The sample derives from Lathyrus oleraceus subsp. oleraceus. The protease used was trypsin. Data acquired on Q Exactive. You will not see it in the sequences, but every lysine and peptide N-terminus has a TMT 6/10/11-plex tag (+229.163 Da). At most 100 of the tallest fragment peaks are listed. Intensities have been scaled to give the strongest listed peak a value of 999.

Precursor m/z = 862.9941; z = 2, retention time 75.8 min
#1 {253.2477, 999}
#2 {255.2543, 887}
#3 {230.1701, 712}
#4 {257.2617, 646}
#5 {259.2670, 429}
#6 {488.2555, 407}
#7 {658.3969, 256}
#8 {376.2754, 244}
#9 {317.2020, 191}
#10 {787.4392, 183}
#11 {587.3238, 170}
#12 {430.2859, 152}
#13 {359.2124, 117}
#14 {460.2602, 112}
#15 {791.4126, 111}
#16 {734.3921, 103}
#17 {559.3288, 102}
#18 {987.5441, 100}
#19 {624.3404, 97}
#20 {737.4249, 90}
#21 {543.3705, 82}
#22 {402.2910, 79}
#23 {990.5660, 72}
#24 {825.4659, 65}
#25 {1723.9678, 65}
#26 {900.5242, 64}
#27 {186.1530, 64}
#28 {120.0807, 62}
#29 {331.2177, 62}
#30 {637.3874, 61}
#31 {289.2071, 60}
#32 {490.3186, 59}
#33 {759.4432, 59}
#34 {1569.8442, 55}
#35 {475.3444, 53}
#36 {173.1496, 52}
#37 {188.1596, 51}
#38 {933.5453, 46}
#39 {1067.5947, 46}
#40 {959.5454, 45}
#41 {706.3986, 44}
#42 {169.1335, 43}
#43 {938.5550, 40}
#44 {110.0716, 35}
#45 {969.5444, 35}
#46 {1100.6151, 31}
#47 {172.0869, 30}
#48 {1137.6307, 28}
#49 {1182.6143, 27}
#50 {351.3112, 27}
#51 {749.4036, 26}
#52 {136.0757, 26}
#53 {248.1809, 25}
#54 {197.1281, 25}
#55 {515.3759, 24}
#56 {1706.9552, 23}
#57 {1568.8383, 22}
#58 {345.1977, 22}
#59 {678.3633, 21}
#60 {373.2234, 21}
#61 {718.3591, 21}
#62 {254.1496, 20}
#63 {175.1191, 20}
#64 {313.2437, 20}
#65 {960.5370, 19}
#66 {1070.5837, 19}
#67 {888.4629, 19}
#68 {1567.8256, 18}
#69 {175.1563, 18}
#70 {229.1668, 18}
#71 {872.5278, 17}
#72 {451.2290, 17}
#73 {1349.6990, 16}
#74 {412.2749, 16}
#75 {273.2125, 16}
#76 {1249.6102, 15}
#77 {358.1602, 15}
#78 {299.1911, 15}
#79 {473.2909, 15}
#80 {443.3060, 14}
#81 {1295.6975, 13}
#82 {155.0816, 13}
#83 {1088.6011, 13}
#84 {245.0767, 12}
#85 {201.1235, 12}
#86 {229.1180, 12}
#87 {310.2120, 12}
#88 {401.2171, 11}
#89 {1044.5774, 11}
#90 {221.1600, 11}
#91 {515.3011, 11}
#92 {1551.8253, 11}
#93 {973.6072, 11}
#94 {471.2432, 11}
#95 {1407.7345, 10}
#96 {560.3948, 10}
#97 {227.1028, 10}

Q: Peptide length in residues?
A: 11 residues in total.

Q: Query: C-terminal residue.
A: That is lysine (K).

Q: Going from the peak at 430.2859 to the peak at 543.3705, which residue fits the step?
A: With a residue mass of 113.0841, leucine or isoleucine (L/I) matches the gap of 113.0846.

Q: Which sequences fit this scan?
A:
1. SLLDELSTFNK: near certain

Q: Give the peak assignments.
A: 376.2754 (y1 +K), 490.3186 (y2 +N), 637.3874 (y3 +F), 825.4659 (y5 +ST), 938.5550 (y6 +L), 1067.5947 (y7 +E), 1182.6143 (y8 +D), 1295.6975 (y9 +L), 317.2020 (b1 +S), 430.2859 (b2 +L), 543.3705 (b3 +L), 658.3969 (b4 +D), 787.4392 (b5 +E), 900.5242 (b6 +L), 1088.6011 (b8 +ST), 473.2909 (y2-NH3), 412.2749 (b2-H2O), 969.5444 (b7-H2O), 1070.5837 (b8-H2O), 289.2071 (a1), 402.2910 (a2), 515.3759 (a3), 759.4432 (a5), 872.5278 (a6), 358.1602 (int. LDE), 471.2432 (int. LLDE), 120.0807 (Imm-F), 230.1701 (intact tag)

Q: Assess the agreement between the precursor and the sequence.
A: We calculate m/z 862.9954, so the error is -1.5 ppm.

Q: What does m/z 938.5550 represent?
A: You are looking at y6 at m/z 938.5550, which corresponds to the last 6 residues (LSTFNK), charge 1+.

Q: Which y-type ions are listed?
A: y1, y2, y3, y5, y6, y7, y8 and y9.